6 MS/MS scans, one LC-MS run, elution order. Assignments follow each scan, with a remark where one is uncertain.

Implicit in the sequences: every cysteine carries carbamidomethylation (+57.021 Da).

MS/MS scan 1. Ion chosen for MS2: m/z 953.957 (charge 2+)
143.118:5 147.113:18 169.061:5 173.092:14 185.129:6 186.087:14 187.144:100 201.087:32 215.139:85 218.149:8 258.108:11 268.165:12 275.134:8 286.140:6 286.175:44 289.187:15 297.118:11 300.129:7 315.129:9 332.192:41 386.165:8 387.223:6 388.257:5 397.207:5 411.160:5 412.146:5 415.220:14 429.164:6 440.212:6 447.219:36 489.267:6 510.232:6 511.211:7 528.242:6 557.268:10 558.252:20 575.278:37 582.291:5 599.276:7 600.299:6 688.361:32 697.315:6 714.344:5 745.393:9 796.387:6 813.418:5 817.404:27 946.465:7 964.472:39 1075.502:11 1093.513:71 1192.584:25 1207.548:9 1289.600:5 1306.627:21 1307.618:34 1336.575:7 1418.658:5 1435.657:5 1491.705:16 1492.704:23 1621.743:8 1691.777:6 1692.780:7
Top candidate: TLAEGQNVEFEIQDGQK isolated at M+1 [75%]; alternatively TLAEGQN[+0.9840]VEFEIQDGQK [15%]
Peak assignments (top candidate):
* 147.113 = y1
* 173.092 = int AE-CO
* 185.129 = int LA
* 186.087 = int GQ
* 187.144 = a2
* 201.087 = int AE
* 215.139 = b2
* 258.108 = int AEG
* 268.165 = b3-H2O
* 286.175 = b3
* 297.118 = int EGQ-H2O
* 300.129 = int GQN
* 315.129 = int EGQ
* 332.192 = y3
* 386.165 = int AEGQ
* 387.223 = a4
* 397.207 = b4-H2O
* 415.220 = b4
* 447.219 = y4
* 557.268 = y5-H2O
* 558.252 = y5-NH3
* 575.278 = y5
* 582.291 = b6-H2O
* 600.299 = b6
* 688.361 = y6
* 697.315 = b7-NH3
* 714.344 = b7
* 796.387 = b8-NH3
* 817.404 = y7
* 946.465 = y8-H2O
* 964.472 = y8
* 1075.502 = y9-H2O
* 1093.513 = y9
* 1192.584 = y10
* 1289.600 = y11-NH3
* 1306.627 = y11
* 1491.705 = y13
* 1492.704 = y13 13C
* 1691.777 = y15
* 1692.780 = y15 13C

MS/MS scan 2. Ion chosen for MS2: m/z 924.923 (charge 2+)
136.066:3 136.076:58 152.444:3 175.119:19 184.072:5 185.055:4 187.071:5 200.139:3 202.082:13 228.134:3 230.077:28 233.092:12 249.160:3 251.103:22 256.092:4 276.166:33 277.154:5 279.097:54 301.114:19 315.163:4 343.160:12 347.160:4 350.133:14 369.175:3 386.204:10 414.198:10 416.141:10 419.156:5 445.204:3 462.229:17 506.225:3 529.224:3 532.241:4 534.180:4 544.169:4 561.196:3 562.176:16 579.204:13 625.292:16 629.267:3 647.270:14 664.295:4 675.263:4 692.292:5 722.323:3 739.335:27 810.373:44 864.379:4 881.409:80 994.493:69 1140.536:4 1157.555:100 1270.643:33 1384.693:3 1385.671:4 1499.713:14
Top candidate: YDANN[+0.9840]IYLAANYGETR [70%]; alternatively YDAN[+0.9840]NIYLAANYGETR [25%]
Peak assignments (top candidate):
* 136.076 = Y immonium
* 175.119 = y1
* 187.071 = int DA
* 202.082 = int NN[+0.9840]-CO
* 230.077 = int NN[+0.9840]
* 249.160 = int IY-CO
* 251.103 = a2
* 276.166 = y2
* 277.154 = int IY
* 279.097 = b2
* 301.114 = int DAN
* 343.160 = int NN[+0.9840]I
* 350.133 = b3
* 414.198 = int ANN[+0.9840]I
* 416.141 = int DANN[+0.9840]
* 445.204 = y4-NH3
* 462.229 = y4
* 506.225 = int NN[+0.9840]IY
* 561.196 = b5-H2O
* 562.176 = b5-NH3
* 579.204 = b5
* 625.292 = y5
* 664.295 = a6
* 675.263 = b6-NH3
* 692.292 = b6
* 739.335 = y6
* 810.373 = y7
* 864.379 = y8-NH3
* 881.409 = y8
* 994.493 = y9
* 1140.536 = y10-NH3
* 1157.555 = y10
* 1270.643 = y11
* 1385.671 = y12
* 1499.713 = y13

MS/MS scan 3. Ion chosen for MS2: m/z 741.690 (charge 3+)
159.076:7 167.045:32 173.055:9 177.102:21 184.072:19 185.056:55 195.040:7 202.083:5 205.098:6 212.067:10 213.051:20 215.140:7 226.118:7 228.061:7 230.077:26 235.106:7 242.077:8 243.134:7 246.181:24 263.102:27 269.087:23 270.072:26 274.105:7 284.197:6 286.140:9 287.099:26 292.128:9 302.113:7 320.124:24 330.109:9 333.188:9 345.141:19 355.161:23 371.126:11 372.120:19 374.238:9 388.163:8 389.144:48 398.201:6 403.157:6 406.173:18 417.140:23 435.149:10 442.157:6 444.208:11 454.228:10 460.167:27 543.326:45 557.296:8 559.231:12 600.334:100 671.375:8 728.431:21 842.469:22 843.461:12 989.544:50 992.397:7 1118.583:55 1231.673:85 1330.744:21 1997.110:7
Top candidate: NN[+0.9840]GFDGTDAVLEFNKPEQVK [90%]; alternatively N[+0.9840]NGFDGTDAVLEFNKPEQVK [10%]
Peak assignments (top candidate):
* 159.076 = int GT
* 173.055 = int N[+0.9840]G
* 177.102 = int GF-CO
* 202.083 = a2
* 205.098 = int GF
* 212.067 = b2-H2O
* 213.051 = b2-NH3
* 215.140 = int LE-CO
* 230.077 = b2
* 235.106 = int FD-CO
* 243.134 = int LE
* 246.181 = y2
* 263.102 = int FD
* 269.087 = b3-H2O
* 270.072 = b3-NH3
* 274.105 = int DGT
* 284.197 = int AVL
* 286.140 = int DAV
* 287.099 = b3
* 320.124 = int N[+0.9840]GF
* 345.141 = int GTDA
* 355.161 = int PEQ
* 374.238 = y3
* 417.140 = b4-NH3
* 435.149 = int N[+0.9840]GFD
* 454.228 = int PEQV
* 600.334 = y5
* 728.431 = y6
* 842.469 = y7
* 989.544 = y8
* 992.397 = b10
* 1118.583 = y9
* 1231.673 = y10
* 1330.744 = y11

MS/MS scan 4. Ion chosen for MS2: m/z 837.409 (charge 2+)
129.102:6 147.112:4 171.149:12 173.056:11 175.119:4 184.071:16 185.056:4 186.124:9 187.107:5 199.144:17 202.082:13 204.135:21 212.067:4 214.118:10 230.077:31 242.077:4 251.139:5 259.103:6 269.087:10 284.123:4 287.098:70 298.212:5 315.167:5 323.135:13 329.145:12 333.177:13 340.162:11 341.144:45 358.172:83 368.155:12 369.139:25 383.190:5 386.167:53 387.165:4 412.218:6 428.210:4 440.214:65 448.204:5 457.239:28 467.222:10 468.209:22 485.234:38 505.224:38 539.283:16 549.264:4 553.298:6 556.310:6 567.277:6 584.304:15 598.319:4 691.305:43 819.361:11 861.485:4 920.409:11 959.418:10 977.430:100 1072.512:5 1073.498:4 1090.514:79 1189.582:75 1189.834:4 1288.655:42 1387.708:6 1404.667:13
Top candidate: GN[+0.9840]NVVVLGTQWGDEGK [98%]
Peak assignments:
* 129.102 = y1-H2O
* 147.112 = y1
* 171.149 = int VV-CO
* 173.056 = b2
* 186.124 = y2-H2O
* 187.107 = y2-NH3
* 199.144 = int VV
* 202.082 = int N[+0.9840]N-CO
* 204.135 = y2
* 214.118 = int NV
* 230.077 = int N[+0.9840]N
* 259.103 = a3
* 269.087 = b3-H2O
* 287.098 = b3
* 298.212 = int VVV
* 315.167 = y3-H2O
* 329.145 = int N[+0.9840]NV
* 333.177 = y3
* 358.172 = a4
* 368.155 = b4-H2O
* 369.139 = b4-NH3
* 386.167 = b4
* 428.210 = int N[+0.9840]NVV
* 448.204 = y4
* 457.239 = a5
* 467.222 = b5-H2O
* 468.209 = b5-NH3
* 485.234 = b5
* 505.224 = y5
* 556.310 = a6
* 567.277 = b6-NH3
* 584.304 = b6
* 691.305 = y6
* 819.361 = y7
* 920.409 = y8
* 959.418 = y9-H2O
* 977.430 = y9
* 1072.512 = y10-H2O
* 1073.498 = y10-NH3
* 1090.514 = y10
* 1189.582 = y11
* 1288.655 = y12
* 1387.708 = y13

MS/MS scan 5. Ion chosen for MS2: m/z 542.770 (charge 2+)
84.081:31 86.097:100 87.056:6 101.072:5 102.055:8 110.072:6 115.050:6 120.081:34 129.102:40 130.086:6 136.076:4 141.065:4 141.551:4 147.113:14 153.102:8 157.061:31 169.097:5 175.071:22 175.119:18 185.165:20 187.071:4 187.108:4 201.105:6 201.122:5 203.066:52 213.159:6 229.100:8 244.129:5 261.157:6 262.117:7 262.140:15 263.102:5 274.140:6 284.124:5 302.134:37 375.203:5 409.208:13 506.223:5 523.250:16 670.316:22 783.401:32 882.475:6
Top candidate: SDVLFNFN[+0.9840]K [95%]
Peak assignments:
* 84.081 = K-NH3 immonium
* 86.097 = L/I immonium
* 87.056 = N immonium
* 120.081 = F immonium
* 129.102 = y1-H2O
* 130.086 = y1-NH3
* 147.113 = y1
* 175.071 = a2
* 185.165 = int VL-CO
* 203.066 = b2
* 213.159 = int VL
* 244.129 = y2-H2O
* 262.117 = int FN
* 262.140 = y2
* 263.102 = int FN[+0.9840]
* 274.140 = a3
* 284.124 = b3-H2O
* 302.134 = b3
* 375.203 = int LFN
* 409.208 = y3
* 506.223 = y4-NH3
* 523.250 = y4
* 670.316 = y5
* 783.401 = y6
* 882.475 = y7

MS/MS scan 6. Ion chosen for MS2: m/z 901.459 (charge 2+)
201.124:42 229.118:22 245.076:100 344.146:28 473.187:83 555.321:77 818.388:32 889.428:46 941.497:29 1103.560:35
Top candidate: DLDEIITIAGQELN[+0.9840]EK [75%]; alternatively DLDEIITIAGQ[+0.9840]ELNEK [15%]
Peak assignments (top candidate):
* 201.124 = a2
* 229.118 = b2
* 245.076 = int DE
* 344.146 = b3
* 473.187 = b4
* 818.388 = y7
* 889.428 = y8
* 1103.560 = y10

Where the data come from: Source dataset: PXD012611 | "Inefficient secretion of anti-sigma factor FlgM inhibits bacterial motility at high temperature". The sample originates from Escherichia coli. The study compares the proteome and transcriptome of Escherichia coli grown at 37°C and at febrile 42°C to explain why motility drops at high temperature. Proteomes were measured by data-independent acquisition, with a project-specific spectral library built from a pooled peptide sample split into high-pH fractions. Conditions of this sample: run type: fraction series; material: cells; pool: peptides of all growth temperatures (37°C and 42°C); extract: high pH reversed-phase peptide fraction. The proteins were cleaved with trypsin. The instrument in this experiment was Q Exactive.